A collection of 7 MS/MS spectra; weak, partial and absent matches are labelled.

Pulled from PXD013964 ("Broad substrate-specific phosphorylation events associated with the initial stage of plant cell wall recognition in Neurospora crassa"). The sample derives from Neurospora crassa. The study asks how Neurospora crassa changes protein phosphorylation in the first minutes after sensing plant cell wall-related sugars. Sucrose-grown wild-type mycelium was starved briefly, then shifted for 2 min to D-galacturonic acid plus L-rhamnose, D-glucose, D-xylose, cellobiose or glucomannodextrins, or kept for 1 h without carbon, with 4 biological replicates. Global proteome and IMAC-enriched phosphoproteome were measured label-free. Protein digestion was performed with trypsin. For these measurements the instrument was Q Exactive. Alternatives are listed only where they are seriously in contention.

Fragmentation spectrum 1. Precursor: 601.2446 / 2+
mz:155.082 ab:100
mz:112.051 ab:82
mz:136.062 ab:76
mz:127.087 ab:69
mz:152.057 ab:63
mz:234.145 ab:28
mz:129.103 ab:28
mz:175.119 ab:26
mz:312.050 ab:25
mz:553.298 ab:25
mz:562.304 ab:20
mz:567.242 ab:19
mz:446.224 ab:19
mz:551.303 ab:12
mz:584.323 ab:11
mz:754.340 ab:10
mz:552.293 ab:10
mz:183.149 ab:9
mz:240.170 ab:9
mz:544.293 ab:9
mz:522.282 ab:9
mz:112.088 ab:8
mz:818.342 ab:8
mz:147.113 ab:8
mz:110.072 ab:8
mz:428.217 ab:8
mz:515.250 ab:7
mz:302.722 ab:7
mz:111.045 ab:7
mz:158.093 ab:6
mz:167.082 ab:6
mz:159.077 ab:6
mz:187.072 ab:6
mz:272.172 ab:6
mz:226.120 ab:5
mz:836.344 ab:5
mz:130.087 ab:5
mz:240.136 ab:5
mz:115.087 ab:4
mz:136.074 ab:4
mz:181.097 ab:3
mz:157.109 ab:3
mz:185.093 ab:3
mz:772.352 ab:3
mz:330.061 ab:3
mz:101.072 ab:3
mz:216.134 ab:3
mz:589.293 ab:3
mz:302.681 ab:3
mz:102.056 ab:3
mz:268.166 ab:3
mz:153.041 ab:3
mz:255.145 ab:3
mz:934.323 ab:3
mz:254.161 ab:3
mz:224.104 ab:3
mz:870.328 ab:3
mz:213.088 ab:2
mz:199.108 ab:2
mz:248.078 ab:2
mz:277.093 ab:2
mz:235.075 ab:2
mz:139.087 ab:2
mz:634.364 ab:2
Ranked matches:
1. GPISM(+15.99)SS(+79.97)PDSK [highly likely, 85%]
2. GPISM(+15.99)S(+79.97)SPDSK [less likely, 5%]
3. GPIS(+79.97)M(+15.99)SSPDSK [less likely, 5%]
Ions assigned, taking the likeliest candidate:
147.113,y1
234.145,y2
446.224,y4
934.323,y8
155.082,b2
268.166,b3
129.103,y1-H2O
130.087,y1-NH3
216.134,y2-H2O
428.217,y4-H2O
515.250,y5-H3PO4
836.344,y8-H3PO4
870.328,y8-CH4SO
127.087,a2
240.170,a3

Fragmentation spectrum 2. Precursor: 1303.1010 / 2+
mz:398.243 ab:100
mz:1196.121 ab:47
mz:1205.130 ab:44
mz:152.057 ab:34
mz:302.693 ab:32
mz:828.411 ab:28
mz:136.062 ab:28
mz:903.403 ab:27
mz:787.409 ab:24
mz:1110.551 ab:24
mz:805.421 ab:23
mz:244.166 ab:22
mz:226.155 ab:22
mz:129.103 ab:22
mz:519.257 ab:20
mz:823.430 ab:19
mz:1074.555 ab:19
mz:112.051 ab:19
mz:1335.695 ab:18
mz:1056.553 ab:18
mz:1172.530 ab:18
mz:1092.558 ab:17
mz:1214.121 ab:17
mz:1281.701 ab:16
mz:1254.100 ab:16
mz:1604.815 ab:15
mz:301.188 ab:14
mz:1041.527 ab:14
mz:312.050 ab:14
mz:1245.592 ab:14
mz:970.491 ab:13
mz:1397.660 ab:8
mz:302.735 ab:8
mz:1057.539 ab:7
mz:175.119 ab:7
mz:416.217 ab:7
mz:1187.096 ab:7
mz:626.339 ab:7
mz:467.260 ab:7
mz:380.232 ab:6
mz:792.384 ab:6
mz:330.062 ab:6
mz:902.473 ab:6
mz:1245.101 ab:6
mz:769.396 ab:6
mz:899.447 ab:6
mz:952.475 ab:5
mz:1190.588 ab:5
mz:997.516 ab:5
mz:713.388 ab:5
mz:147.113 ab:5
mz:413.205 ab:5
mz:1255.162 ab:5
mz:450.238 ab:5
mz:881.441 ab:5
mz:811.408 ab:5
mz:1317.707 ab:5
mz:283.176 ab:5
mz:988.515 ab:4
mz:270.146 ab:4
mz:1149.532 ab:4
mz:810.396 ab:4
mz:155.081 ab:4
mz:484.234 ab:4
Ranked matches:
1. KAESPLSDAAAS(+79.97)PKPTAPGPSS(+79.97)PGPK [highly likely, 95%]
Ions assigned:
147.113,y1
244.166,y2
301.188,y3
398.243,y4
903.403,y9
1172.530,y12
1397.660,y14
416.217,b4
626.339,b6
713.388,b7
828.411,b8
899.447,b9
970.491,b10
1041.527,b11
129.103,y1-H2O
226.155,y2-H2O
283.176,y3-H2O
380.232,y4-H2O
467.260,y5-H3PO4
805.421,y9-H3PO4
1074.555,y12-H3PO4
810.396,b8-H2O
881.441,b9-H2O
952.475,b10-H2O
1110.551,b12-H3PO4
1335.695,b14-H3PO4
1604.815,b17-H3PO4
1254.100,prec-H3PO4 2+
155.081,PG internal
270.146,PTA internal
413.205,PLSD internal

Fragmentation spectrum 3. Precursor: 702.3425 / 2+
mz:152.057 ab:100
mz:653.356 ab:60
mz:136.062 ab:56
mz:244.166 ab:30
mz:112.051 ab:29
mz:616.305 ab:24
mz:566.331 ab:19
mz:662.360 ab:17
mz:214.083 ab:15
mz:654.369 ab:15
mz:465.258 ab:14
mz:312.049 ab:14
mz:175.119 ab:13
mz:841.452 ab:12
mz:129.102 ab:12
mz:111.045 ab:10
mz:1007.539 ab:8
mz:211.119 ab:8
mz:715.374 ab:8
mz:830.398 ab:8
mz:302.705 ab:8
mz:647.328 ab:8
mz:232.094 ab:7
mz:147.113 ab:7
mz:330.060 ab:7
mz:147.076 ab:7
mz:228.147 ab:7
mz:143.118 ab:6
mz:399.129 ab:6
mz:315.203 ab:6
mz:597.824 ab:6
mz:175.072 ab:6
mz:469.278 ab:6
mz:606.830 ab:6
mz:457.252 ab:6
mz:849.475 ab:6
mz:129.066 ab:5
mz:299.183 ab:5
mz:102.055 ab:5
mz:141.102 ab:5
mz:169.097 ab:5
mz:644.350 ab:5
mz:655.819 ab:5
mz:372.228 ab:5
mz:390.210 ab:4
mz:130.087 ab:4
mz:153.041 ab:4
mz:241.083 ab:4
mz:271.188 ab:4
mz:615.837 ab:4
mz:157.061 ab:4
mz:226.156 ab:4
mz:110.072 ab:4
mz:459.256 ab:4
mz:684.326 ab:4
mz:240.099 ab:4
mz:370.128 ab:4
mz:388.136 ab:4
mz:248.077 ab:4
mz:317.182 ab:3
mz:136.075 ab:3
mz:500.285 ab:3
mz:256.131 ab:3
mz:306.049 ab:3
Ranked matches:
1. ARAPS(+79.97)PSLSPNAR [highly likely, 90%]
Ions assigned:
175.119,y1
457.252,y4
841.452,y8
228.147,b2
299.183,b3
211.119,b2-NH3
465.258,b5-H3PO4
271.188,a3
653.356,prec-H3PO4 2+

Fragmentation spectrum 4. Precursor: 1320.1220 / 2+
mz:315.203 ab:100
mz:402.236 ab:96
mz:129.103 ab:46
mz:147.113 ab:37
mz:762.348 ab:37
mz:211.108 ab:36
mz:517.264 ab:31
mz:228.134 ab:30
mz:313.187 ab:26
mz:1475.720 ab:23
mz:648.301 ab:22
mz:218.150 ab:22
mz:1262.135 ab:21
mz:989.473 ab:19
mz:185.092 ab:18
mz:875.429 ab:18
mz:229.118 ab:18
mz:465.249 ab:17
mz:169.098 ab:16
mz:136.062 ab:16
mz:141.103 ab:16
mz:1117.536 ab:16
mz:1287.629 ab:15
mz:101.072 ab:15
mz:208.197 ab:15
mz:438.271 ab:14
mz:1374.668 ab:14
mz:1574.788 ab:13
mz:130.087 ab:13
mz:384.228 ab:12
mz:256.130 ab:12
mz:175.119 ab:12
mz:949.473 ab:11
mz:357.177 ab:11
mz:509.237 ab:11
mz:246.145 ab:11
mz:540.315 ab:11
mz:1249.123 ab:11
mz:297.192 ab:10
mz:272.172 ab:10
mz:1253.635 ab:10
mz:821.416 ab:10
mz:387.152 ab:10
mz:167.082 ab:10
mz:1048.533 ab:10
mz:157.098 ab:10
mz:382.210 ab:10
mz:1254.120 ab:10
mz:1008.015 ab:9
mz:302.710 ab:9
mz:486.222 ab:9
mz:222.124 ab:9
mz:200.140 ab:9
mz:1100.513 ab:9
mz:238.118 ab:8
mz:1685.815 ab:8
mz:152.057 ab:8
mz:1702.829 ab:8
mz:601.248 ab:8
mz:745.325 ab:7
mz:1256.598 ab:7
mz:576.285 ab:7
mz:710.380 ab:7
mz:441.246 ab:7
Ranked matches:
1. (+42.01)-SVQTS(+79.97)PSKQVTSGIQNLNMDSPAK [more likely than not, 75%]
2. (+42.01)-SVQT(+79.97)SPSKQVTSGIQNLNMDSPAK [less likely, 20%]
Ions assigned, taking the likeliest candidate:
147.113,y1
218.150,y2
315.203,y3
402.236,y4
517.264,y5
648.301,y6
762.348,y7
875.429,y8
989.473,y9
1117.536,y10
1287.629,y12
1374.668,y13
1475.720,y14
1574.788,y15
1702.829,y16
1008.015,y19 2+
229.118,b2
357.177,b3
129.103,y1-H2O
130.087,y1-NH3
200.140,y2-H2O
297.192,y3-H2O
384.228,y4-H2O
745.325,y7-NH3
1100.513,y10-NH3
1685.815,y16-NH3
211.108,b2-H2O
141.103,PA-CO internal
157.098,PS-CO internal
167.082,PS-H2O internal
169.098,PA internal
185.092,PS internal
228.134,VQ internal
238.118,SPA-H2O internal
256.130,SPA internal
313.187,PSK internal
441.246,PSKQ internal
540.315,PSKQV internal
101.072,imm Q

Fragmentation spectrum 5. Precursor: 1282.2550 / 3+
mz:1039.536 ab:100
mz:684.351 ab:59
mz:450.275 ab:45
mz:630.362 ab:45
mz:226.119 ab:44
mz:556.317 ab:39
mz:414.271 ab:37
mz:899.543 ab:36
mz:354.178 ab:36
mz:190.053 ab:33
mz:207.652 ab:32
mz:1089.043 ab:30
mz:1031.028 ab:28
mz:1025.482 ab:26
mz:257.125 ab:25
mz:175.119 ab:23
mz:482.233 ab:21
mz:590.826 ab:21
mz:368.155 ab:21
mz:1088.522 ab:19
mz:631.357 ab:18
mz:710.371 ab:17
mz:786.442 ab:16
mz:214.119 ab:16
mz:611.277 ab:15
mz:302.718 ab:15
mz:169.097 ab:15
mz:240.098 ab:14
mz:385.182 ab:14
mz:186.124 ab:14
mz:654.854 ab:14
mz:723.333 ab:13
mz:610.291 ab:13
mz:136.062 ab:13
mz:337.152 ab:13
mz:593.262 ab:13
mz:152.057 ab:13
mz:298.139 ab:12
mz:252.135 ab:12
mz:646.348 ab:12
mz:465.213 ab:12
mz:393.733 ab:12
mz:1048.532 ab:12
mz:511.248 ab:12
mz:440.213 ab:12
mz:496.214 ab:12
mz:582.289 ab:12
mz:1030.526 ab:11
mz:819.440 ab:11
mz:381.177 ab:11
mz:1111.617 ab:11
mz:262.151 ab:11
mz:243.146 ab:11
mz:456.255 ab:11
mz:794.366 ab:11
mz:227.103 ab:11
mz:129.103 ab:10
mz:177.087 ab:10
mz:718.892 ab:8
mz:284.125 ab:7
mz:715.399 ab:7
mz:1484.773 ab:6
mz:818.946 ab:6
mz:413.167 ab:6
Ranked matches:
1. APEAAAATEPATEAAAETPATEETPAAT(+79.97)EEVAATEPVAK [less likely, 20%]
2. APEAAAATEPATEAAAETPATEET(+79.97)PAATEEVAATEPVAK [less likely, 15%]
3. APEAAAAT(+79.97)EPATEAAAETPATEETPAATEEVAATEPVAK [less likely, 10%]
4. APEAAAATEPATEAAAET(+79.97)PATEETPAATEEVAATEPVAK [less likely, 10%]
Ions assigned, taking the likeliest candidate:
414.271,y4
715.399,y7
786.442,y8
169.097,b2
298.139,b3
440.213,b5
511.248,b6
582.289,b7
129.103,y1-H2O
794.366,b9-H2O

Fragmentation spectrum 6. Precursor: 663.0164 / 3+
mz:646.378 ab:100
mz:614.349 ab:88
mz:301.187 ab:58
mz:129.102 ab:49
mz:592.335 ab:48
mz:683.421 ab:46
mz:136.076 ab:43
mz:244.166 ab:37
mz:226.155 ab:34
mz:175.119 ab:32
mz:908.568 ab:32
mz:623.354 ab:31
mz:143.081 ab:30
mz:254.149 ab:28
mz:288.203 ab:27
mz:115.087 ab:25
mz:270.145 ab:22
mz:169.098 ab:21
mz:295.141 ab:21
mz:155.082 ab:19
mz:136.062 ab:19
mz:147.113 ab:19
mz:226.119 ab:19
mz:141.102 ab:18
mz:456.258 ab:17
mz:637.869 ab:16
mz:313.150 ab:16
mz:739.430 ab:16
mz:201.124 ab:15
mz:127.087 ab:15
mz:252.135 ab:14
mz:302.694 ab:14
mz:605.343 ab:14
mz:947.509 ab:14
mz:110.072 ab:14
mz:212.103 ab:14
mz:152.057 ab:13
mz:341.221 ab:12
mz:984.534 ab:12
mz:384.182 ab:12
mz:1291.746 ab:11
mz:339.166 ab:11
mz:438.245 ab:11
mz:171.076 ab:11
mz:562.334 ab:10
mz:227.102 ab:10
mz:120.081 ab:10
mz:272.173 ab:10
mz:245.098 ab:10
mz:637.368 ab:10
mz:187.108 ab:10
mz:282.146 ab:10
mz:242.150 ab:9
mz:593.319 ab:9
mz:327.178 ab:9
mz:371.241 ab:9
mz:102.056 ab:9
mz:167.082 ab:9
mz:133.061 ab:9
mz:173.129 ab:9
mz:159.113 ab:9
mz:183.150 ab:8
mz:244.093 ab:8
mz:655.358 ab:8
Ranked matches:
1. AAS(+79.97)TVSVPATNPKPSKPVR [more likely than not, 80%]
2. AAST(+79.97)VSVPATNPKPSKPVR [less likely, 15%]
Ions assigned, taking the likeliest candidate:
175.119,y1
371.241,y3
683.421,y6
908.568,y8
562.334,y10 2+
1291.746,y12
646.378,y12 2+
739.430,y14 2+
143.081,b2
637.368,y12-H2O 2+
637.869,y12-NH3 2+
212.103,b3-H3PO4
313.150,b4-H3PO4
115.087,a2
252.135,PAT-H2O internal
270.145,PAT internal

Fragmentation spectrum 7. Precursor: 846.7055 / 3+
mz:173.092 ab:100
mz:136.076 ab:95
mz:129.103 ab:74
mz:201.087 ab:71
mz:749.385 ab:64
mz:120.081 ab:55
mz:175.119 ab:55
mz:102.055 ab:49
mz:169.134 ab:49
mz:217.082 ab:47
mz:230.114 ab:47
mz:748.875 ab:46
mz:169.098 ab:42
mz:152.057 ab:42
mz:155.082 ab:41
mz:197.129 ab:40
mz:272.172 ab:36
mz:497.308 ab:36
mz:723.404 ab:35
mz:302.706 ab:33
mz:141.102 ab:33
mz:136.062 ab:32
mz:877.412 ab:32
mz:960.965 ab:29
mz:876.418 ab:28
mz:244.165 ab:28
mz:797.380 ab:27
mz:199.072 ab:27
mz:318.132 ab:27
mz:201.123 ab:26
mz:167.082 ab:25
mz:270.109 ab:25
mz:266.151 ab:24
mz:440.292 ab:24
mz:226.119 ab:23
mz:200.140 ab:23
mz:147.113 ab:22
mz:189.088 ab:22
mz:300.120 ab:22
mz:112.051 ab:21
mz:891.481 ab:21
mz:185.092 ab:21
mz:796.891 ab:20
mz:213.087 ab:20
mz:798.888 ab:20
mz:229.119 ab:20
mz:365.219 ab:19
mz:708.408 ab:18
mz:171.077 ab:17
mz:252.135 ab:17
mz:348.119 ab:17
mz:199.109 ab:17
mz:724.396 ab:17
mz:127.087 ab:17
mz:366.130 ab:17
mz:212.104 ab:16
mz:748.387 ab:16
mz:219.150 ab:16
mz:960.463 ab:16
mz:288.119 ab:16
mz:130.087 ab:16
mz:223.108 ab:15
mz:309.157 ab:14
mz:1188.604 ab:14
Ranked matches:
1. YSDLNS(+79.97)NPS(+79.97)LVGGSNTGLANNRK [about even, 45%]
2. YS(+79.97)DLNSNPS(+79.97)LVGGSNTGLANNRK [less likely, 5%]
Ions assigned, taking the likeliest candidate:
147.113,y1
266.151,y4 2+
1188.604,y12
366.130,b3
129.103,y1-H2O
130.087,y1-NH3
348.119,b3-H2O
223.108,a2
136.076,imm Y